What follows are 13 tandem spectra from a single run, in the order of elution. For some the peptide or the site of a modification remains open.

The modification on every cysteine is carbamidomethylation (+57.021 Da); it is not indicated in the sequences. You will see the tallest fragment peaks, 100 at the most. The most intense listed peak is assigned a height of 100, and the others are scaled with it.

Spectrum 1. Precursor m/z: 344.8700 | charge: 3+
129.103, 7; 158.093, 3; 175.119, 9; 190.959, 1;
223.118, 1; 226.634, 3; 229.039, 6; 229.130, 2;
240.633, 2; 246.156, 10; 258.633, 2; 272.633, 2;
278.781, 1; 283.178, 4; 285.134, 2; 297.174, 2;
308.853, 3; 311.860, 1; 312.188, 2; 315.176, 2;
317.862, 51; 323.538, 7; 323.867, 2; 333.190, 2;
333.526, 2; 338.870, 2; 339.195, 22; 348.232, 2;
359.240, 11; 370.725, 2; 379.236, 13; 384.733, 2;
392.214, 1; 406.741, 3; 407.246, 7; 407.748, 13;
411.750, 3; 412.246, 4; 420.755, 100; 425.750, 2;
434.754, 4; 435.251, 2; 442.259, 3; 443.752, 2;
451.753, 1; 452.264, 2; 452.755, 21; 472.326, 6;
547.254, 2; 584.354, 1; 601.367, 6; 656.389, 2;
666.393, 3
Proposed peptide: KM[Oxidation]RELLAR
Confidence in the match: confident
Close rivals: -
Mods: oxidation on M2
Theoretical neutral mass: 1031.5910 Da
Mass error: -2.7 ppm
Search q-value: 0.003
Measured neutral mass: 1031.588 Da
Fragment ions: 175.119 -> y1; 246.156 -> y2; 359.240 -> y3; 472.326 -> y4; 601.367 -> y5; 379.236 -> y6++; 452.755 -> y7++; 158.093 -> y1-NH3; 229.130 -> y2-NH3; 370.725 -> y6-NH3++; 420.755 -> y7-CH4SO++; 443.752 -> y7-H2O++; 272.633 -> b4-NH3++; 323.538 -> parent-CH4SO+++; 338.870 -> parent-H2O+++; 339.195 -> parent-NH3+++

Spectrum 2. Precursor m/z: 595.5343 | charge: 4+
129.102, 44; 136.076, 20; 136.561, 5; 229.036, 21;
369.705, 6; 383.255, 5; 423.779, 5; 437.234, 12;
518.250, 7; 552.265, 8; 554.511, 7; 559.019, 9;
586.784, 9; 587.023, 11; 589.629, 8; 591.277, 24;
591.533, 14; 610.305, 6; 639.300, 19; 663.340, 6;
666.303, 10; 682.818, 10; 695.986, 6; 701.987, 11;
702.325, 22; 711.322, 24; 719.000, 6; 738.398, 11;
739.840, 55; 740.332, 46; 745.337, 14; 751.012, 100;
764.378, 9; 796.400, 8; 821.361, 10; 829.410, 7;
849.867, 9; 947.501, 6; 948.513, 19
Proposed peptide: KPRNQGGYGGSSSSSSYGSGRRF
Confidence in the match: fairly confident
Close rivals: -
Mods: none
Theoretical neutral mass: 2378.1112 Da
Mass error: -1.3 ppm
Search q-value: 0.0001
Measured neutral mass: 2378.108 Da
Fragment ions: 552.265 -> y10++; 639.300 -> y12++; 682.818 -> y13++; 711.322 -> y14++; 739.840 -> y15++; 821.361 -> y16++; 849.867 -> y17++; 751.012 -> y22+++; 738.398 -> b7; 369.705 -> b7++; 702.325 -> y14-H2O++; 586.784 -> b12-NH3++; 591.277 -> parent-NH3++++; 610.305 -> internal-PRNQGG; 136.076 -> imm. Y; 591.533 -> parent-NH3++++ 13C

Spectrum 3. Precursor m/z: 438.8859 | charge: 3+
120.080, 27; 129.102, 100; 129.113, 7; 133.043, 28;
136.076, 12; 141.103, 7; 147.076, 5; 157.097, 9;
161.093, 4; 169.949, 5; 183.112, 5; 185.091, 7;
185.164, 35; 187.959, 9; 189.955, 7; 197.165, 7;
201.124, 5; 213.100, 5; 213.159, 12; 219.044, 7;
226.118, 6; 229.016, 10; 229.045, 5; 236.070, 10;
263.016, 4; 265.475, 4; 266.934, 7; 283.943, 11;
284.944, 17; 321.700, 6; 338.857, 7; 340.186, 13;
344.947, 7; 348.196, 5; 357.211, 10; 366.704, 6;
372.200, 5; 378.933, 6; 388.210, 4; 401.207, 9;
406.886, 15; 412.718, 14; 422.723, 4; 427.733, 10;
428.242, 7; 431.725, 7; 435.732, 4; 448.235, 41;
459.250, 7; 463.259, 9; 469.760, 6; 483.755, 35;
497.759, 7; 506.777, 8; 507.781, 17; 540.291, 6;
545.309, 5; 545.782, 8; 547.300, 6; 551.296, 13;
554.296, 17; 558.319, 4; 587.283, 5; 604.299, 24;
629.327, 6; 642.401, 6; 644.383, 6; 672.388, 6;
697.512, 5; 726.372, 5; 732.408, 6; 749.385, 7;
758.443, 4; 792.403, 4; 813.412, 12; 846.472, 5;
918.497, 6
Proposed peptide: KSGTALHEAALCG
Confidence in the match: fairly confident
Close rivals: -
Mods: only the fixed ones
Theoretical neutral mass: 1313.6398 Da
Mass error: -3.0 ppm
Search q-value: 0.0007
Measured neutral mass: 1313.636 Da
Fragment ions: 236.070 -> y2; 558.319 -> b6; 348.196 -> b7++; 412.718 -> b8++; 448.235 -> b9++; 483.755 -> b10++; 540.291 -> b11++; 133.043 -> imm. C(cam)

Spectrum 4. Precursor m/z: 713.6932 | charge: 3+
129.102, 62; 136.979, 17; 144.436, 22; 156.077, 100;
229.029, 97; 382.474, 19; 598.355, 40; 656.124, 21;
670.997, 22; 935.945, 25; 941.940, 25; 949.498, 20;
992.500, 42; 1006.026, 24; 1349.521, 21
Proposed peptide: KKEEELQGALARGDDETLH
Confidence in the match: tentative
Close rivals: -
Measured neutral mass: 2138.058 Da
Fragment ions: 156.077 -> y1; 941.940 -> y17++; 670.997 -> y18+++; 129.102 -> b2++; 992.500 -> b18++

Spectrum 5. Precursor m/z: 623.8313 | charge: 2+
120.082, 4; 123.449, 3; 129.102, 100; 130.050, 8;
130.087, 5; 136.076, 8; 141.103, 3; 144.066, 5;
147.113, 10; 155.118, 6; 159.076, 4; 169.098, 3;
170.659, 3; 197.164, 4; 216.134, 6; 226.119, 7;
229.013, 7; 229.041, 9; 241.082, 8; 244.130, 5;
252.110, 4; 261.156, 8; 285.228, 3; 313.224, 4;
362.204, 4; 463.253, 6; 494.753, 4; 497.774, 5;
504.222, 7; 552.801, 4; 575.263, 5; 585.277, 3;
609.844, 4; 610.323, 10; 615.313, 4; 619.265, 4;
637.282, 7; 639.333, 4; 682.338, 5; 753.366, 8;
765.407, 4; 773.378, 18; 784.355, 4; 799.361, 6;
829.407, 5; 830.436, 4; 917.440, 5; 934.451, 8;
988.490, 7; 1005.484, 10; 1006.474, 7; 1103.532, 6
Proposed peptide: KIAPYVAHNFS
Confidence in the match: fairly confident
Close rivals: -
Mods: none
Theoretical neutral mass: 1245.6506 Da
Mass error: -2.1 ppm
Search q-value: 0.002
Measured neutral mass: 1245.648 Da
Fragment ions: 504.222 -> y4; 575.263 -> y5; 934.451 -> y8; 1005.484 -> y9; 313.224 -> b3; 497.774 -> b9++; 285.228 -> a3; 615.313 -> parent-NH3++; 120.082 -> imm. F; 136.076 -> imm. Y

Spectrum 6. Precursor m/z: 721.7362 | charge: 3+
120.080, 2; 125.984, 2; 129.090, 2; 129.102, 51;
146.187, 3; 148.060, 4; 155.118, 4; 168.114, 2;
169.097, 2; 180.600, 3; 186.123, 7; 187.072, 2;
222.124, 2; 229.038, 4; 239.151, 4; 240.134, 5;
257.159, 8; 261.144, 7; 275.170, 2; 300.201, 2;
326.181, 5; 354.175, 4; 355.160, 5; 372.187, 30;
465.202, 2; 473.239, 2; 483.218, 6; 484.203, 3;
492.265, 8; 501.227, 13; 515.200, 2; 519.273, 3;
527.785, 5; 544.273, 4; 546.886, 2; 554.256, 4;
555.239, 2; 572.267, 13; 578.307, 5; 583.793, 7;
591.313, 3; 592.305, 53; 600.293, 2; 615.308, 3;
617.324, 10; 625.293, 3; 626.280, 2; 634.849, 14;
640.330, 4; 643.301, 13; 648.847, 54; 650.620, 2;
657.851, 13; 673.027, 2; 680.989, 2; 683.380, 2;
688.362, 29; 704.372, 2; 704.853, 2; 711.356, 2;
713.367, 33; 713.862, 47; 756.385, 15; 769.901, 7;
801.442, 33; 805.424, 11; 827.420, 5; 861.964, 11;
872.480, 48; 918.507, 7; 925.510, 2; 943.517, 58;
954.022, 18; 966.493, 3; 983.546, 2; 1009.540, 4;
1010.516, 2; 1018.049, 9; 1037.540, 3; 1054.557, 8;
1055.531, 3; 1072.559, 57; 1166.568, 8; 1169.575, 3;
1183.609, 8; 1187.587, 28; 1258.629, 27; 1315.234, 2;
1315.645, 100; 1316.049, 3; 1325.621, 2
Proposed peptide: KQALIAPGDAERQQRLAQVA
Confidence in the match: fairly confident
Close rivals: -
Mods: none
Theoretical neutral mass: 2162.1920 Da
Mass error: -2.4 ppm
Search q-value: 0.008
Measured neutral mass: 2162.187 Da
Fragment ions: 769.901 -> y14++; 805.424 -> y15++; 861.964 -> y16++; 918.507 -> y17++; 954.022 -> y18++; 1018.049 -> y19++; 257.159 -> b2; 591.313 -> y10-NH3++; 1009.540 -> y19-NH3++; 239.151 -> b2-H2O; 240.134 -> b2-NH3; 120.080 -> b2-H2O++; 617.324 -> b12-NH3++; 300.201 -> a3

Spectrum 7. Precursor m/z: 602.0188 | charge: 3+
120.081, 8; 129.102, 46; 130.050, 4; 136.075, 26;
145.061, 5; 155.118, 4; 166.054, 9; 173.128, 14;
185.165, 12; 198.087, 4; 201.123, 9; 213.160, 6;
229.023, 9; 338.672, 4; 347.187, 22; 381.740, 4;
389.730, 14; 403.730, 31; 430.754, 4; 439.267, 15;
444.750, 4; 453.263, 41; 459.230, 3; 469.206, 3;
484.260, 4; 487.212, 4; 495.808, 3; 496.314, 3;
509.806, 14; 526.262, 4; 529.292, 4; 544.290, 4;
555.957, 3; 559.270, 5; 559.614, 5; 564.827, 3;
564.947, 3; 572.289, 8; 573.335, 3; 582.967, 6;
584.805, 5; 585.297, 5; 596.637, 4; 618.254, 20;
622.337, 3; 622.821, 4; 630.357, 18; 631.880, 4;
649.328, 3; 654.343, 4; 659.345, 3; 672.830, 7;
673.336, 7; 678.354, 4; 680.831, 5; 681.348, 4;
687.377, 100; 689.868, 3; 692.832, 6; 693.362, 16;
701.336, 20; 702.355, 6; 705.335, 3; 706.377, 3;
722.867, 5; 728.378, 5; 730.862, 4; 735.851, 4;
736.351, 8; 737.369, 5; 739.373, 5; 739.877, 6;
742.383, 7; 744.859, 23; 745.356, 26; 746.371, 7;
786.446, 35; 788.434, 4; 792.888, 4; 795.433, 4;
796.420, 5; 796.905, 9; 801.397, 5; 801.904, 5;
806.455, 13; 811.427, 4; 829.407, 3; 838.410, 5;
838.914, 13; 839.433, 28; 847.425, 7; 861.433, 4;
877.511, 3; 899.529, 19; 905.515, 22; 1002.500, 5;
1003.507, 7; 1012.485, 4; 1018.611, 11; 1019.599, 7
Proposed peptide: KAQIHDLVLVGGSTRIP
Confidence in the match: fairly confident
Close rivals: -
Mods: none
Theoretical neutral mass: 1803.0367 Da
Mass error: -1.2 ppm
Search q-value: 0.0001
Measured neutral mass: 1803.035 Da
Fragment ions: 573.335 -> y5; 630.357 -> y6; 687.377 -> y7; 786.446 -> y8; 899.529 -> y9; 693.362 -> b6; 347.187 -> b6++; 806.455 -> b7; 403.730 -> b7++; 905.515 -> b8; 453.263 -> b8++; 1018.611 -> b9; 509.806 -> b9++; 338.672 -> b6-NH3++; 788.434 -> b7-H2O; 444.750 -> b8-NH3++

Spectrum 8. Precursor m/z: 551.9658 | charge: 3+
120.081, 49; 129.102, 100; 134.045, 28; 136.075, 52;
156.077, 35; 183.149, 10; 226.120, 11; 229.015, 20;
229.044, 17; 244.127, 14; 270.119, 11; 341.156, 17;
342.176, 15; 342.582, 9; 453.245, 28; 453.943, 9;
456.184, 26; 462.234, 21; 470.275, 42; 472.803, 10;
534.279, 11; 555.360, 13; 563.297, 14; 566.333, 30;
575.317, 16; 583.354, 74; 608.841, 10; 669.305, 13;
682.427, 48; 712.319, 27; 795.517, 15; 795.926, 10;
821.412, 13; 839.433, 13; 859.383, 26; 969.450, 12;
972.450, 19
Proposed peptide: KLNNLVLFDKATYD
Confidence in the match: fairly confident
Close rivals: -
Mods: none
Theoretical neutral mass: 1652.8774 Da
Mass error: -1.1 ppm
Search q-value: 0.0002
Measured neutral mass: 1652.876 Da
Fragment ions: 134.045 -> y1; 712.319 -> y6; 859.383 -> y7; 972.450 -> y8; 470.275 -> b4; 583.354 -> b5; 682.427 -> b6; 795.517 -> b7; 453.245 -> b4-NH3; 566.333 -> b5-NH3; 555.360 -> a5; 342.176 -> internal-LNN; 462.234 -> internal-FDKA; 120.081 -> imm. F; 136.075 -> imm. Y

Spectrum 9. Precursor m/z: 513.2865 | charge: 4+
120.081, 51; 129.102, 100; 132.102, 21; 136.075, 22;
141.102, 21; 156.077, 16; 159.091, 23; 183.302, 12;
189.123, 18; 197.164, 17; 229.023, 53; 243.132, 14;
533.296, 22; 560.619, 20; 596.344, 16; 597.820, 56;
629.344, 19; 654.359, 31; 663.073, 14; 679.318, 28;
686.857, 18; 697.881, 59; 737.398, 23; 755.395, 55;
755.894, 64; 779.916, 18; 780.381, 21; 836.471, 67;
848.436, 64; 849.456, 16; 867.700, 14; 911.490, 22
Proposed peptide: KLIWDSLEERIINRQH
Confidence in the match: fairly confident
Close rivals: -
Mods: none
Theoretical neutral mass: 2049.1120 Da
Mass error: +2.4 ppm
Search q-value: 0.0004
Measured neutral mass: 2049.117 Da
Fragment ions: 156.077 -> y1; 533.296 -> y8++; 597.820 -> y9++; 654.359 -> y10++; 697.881 -> y11++; 755.395 -> y12++; 848.436 -> y13++; 159.091 -> imm. W; 755.894 -> y12++ 13C

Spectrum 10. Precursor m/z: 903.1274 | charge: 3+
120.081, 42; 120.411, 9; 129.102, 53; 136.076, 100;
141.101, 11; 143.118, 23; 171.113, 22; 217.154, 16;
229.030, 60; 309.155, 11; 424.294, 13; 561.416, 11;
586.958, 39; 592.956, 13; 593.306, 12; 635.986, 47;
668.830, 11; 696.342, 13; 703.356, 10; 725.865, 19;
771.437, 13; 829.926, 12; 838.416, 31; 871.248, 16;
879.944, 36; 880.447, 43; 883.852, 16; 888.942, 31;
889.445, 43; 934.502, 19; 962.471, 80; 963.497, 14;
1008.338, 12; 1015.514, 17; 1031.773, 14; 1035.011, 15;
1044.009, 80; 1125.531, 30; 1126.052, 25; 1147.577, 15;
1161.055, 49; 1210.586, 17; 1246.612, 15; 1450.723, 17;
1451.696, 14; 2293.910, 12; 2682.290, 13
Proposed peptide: KPVVAEFYGSKEDPQTFYYAVAVV
Confidence in the match: confident
Close rivals: -
Mods: none
Theoretical neutral mass: 2706.3581 Da
Mass error: +0.8 ppm
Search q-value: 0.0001
Measured neutral mass: 2706.360 Da
Fragment ions: 217.154 -> y2; 424.294 -> b4; 771.437 -> b7; 934.502 -> b8; 1450.723 -> b13; 725.865 -> b13++; 838.416 -> b15++; 888.942 -> b16++; 962.471 -> b17++; 1044.009 -> b18++; 1125.531 -> b19++; 1161.055 -> b20++; 1210.586 -> b21++; 879.944 -> b16-H2O++; 1035.011 -> b18-H2O++; 143.118 -> internal-VA-CO; 171.113 -> internal-VA; 120.081 -> imm. F; 136.076 -> imm. Y; 880.447 -> b16-H2O++ 13C; 889.445 -> b16++ 13C

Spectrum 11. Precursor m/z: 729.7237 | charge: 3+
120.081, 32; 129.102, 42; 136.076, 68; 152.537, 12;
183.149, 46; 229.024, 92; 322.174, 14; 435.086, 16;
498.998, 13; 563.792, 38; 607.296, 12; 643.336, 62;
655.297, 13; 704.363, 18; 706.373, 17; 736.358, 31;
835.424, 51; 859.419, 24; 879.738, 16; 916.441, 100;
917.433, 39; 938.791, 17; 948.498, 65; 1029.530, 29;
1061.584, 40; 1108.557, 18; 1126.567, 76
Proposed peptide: KDSYIEVLLPLGSEPELRE
Confidence in the match: fairly confident
Close rivals: -
Mods: none
Theoretical neutral mass: 2186.1471 Da
Mass error: +1.0 ppm
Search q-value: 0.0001
Measured neutral mass: 2186.149 Da
Fragment ions: 643.336 -> y5; 322.174 -> y5++; 859.419 -> y7; 916.441 -> y8; 1029.530 -> y9; 1126.567 -> y10; 563.792 -> y10++; 736.358 -> b6; 835.424 -> b7; 948.498 -> b8; 1061.584 -> b9; 1108.557 -> y10-H2O; 136.076 -> imm. Y

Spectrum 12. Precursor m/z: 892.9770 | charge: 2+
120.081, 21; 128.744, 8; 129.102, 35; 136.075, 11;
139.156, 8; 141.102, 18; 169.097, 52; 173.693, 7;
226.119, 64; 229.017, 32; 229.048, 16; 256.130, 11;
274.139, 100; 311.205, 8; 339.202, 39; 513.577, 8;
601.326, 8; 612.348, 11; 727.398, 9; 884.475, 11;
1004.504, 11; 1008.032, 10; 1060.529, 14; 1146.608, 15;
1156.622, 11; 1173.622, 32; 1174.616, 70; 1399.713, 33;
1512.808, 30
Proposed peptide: KDGVLVDEFGLPQIPAS
Confidence in the match: fairly confident
Close rivals: -
Mods: none
Theoretical neutral mass: 1783.9356 Da
Mass error: +2.1 ppm
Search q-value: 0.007
Measured neutral mass: 1783.939 Da
Fragment ions: 274.139 -> y3; 727.398 -> b7; 1060.529 -> b10; 1173.622 -> b11; 256.130 -> y3-H2O; 226.119 -> b2-H2O; 884.475 -> parent-NH3++; 339.202 -> internal-LPQ; 120.081 -> imm. F

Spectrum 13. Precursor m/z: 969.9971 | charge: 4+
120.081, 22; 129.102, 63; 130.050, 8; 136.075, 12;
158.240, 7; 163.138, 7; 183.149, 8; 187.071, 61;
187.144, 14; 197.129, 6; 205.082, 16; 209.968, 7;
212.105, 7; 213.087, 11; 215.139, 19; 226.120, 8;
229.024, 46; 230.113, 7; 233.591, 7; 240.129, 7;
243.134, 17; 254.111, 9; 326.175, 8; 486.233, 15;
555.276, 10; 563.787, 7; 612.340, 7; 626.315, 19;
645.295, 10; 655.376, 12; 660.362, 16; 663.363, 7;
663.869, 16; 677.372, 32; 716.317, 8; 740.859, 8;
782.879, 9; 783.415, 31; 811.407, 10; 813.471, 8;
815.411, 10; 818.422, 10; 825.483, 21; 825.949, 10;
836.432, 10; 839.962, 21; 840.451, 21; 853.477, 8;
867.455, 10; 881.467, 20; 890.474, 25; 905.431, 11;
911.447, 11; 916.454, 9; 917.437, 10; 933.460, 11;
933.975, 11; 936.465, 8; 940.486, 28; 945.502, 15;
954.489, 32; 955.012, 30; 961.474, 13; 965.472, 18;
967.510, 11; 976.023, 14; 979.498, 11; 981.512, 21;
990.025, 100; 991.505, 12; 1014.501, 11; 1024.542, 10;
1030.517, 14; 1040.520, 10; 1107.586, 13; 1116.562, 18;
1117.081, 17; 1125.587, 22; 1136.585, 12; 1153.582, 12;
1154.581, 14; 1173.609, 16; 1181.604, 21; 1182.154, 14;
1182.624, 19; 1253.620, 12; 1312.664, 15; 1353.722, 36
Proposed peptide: KVAEQVGIDKGDIPDLTQAPSSLMETLEQHLNTLEG
Confidence in the match: fairly confident
Close rivals: -
Mods: none
Theoretical neutral mass: 3875.9463 Da
Mass error: +3.4 ppm
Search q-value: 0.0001
Measured neutral mass: 3875.959 Da
Fragment ions: 205.082 -> y2; 783.415 -> y7; 911.447 -> y8; 1040.520 -> y9; 1153.582 -> y10; 655.376 -> b6; 825.483 -> b8; 1353.722 -> b13; 677.372 -> b13++; 839.962 -> b16++; 890.474 -> b17++; 954.489 -> b18++; 990.025 -> b19++; 660.362 -> b19+++; 1125.587 -> b22++; 187.071 -> y2-H2O; 1253.620 -> y23-H2O++; 881.467 -> b17-H2O++; 945.502 -> b18-H2O++; 981.512 -> b19-NH3++; 1116.562 -> b22-H2O++; 1117.081 -> b22-NH3++; 1173.609 -> b23-NH3++; 965.472 -> parent-H2O++++; 187.144 -> internal-LT-CO; 197.129 -> internal-LT-H2O; 213.087 -> internal-PD; 215.139 -> internal-LT; 230.113 -> internal-TQ; 243.134 -> internal-LE; 555.276 -> internal-PDLTQ; 626.315 -> internal-PDLTQA; 645.295 -> internal-PSSLME; 1154.581 -> y10 13C

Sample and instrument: Sample: Homo sapiens. Conditions of this sample: material: frontal cortex; clinical group: Alzheimer's disease. The enzyme used for digestion was Lys-N. MS/MS on Orbitrap Eclipse, fragmentation by HCD.